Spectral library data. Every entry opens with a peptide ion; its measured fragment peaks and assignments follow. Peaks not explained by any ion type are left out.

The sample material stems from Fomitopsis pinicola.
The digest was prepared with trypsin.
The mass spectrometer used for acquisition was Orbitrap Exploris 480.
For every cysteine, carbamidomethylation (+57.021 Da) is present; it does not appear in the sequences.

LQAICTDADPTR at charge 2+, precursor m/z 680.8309
175.119 = 75 <y1>;
242.149 = 83 <b2>;
313.188 = 70 <b3>;
373.217 = 100 <y3>;
775.357 = 35 <y7>;
935.390 = 72 <y8>;
1048.459 = 52 <y9>;
1119.515 = 96 <y10>
Est. probability: 0.99